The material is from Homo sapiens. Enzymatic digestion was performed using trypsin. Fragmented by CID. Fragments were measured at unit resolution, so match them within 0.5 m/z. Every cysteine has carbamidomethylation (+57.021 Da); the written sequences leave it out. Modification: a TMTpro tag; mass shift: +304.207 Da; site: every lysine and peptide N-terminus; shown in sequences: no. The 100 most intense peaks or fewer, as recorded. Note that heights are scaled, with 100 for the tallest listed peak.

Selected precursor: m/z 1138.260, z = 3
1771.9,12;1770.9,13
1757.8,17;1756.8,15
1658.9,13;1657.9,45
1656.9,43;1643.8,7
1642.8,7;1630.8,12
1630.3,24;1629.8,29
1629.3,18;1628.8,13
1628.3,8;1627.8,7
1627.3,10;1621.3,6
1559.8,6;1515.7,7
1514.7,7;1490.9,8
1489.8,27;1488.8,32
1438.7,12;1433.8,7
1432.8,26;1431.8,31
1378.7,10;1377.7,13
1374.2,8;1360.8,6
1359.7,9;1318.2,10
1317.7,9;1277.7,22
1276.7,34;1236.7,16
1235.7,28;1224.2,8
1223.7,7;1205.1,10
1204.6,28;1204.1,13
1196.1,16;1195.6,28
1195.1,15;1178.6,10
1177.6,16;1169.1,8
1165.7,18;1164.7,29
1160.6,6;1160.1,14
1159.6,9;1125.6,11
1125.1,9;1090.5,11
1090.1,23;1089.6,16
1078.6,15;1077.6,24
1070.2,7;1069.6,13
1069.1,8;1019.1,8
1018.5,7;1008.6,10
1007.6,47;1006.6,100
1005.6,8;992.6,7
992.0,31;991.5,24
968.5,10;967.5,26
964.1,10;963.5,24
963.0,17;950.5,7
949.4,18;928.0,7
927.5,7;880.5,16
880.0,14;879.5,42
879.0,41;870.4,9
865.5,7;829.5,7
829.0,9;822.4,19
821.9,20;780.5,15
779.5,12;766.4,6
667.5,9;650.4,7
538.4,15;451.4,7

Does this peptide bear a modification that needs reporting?
None.

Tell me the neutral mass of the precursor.
3411.758 Da [(m/z − 1.00728) × 3].

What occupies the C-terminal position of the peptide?
Lysine, K.

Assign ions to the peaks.
1006.6 = y6 | 1007.6 = y6 isotope | 1657.9 = y14 isotope | 1656.9 = y14 | 879.0 = b13++ or y23+++ | 1276.7 = b9 | 1488.8 = y12 | 1431.8 = y11 | 1164.7 = y8 | 1235.7 = y9 | 1489.8 = y12 isotope | 967.5 = b6 | 1432.8 = y11 isotope | 991.5 = b16++ | 1077.6 = y7 | 1277.7 = b9 isotope | 821.9 = b12++ | 1165.7 = y8 isotope | 963.0 = b15++ | 1757.8 = b13 isotope | 1089.6 = b18++ | 1177.6 = b8 | 1236.7 = y9 isotope | 538.4 = y2 | 780.5 = y4 | 1078.6 = y7 isotope | 1195.1 = b21-H2O++ | 1756.8 = b13 | 1377.7 = b10 | 1770.9 = y15 | 1204.1 = b21++ | 1771.9 = y15 isotope | 1438.7 = b25++ | 779.5 = b4 | 968.5 = b6 isotope | 1178.6 = b8 isotope | 1318.2 = y23++ | 1378.7 = b10 isotope | 1359.7 = b10-H2O | 1125.1 = b19++ | 1159.6 = b8-H2O or b20-H2O++ | 667.5 = y3 | 829.0 = y14++ | 1169.1 = b20++ | 1069.1 = y18++ | 650.4 = b3 | 1642.8 = b12 | 1515.7 = b11 isotope | 1643.8 = b12 isotope | 1018.5 = y17++ | 1514.7 = b11 | 451.4 = y1 | 1223.7 = y21++ | 927.5 = b14++ | 1360.8 = b10-H2O isotope | 1559.8 = y13

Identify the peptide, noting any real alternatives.
SEEETSPLVTHQNPAGPVASAPELESK
Reliability: confident

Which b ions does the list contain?
b3, b4, b6, b8, b9, b10, b11, b12, b13, b14, b15, b16, b18, b19, b20, b21 and b25.

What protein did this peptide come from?
Neutral amino acid transporter A (SLC1A4, P43007), residues 502 to 528.

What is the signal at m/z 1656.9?
m/z 1656.9 is y14: the last 14 residues (PAGPVASAPELESK), charge 1+.